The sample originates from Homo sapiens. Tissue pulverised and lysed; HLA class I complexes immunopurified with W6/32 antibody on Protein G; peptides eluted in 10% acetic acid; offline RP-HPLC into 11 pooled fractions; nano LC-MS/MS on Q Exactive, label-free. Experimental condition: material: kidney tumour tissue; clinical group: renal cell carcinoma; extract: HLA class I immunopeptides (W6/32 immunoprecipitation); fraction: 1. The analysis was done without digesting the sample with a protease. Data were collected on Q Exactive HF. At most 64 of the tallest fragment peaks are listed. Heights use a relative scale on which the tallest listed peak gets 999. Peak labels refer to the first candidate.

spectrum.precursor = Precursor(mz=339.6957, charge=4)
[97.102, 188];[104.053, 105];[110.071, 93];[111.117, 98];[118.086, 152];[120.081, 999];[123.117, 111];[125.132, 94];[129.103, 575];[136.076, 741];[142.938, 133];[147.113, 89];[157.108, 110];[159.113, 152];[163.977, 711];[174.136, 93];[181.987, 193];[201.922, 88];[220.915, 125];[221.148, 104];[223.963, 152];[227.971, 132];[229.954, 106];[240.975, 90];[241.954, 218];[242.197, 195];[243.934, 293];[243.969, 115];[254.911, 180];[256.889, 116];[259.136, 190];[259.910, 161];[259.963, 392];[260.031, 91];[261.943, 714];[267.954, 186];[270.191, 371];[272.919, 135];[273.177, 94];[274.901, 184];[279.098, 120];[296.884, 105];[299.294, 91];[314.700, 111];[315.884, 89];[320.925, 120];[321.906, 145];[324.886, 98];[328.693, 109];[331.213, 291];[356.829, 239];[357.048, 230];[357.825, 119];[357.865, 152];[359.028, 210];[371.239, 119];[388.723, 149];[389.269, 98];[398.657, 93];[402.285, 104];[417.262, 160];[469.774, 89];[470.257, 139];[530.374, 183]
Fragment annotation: 147.113 -> y1+; 402.285 -> y3+; 530.374 -> y4+; 331.213 -> y5++; 221.148 -> y5+++; 388.723 -> y6++; 470.257 -> y7++; 270.191 -> b2+; 417.262 -> b3+; 129.103 -> y1-H2O+; 242.197 -> a2+; 389.269 -> a3+; 104.053 -> immonium M; 120.081 -> immonium F; 136.076 -> immonium Y
Peptide: RIFYDMKVRK [confident, 99%]
Mods: none | Molecular formula: C62H102N18O14S | Theoretical neutral mass: 1354.7544 Da | Share of listed intensity explained: 35% | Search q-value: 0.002 | Protein match: Destrin (DSTN, P60981) | Location: 13-22 | Species: Homo sapiens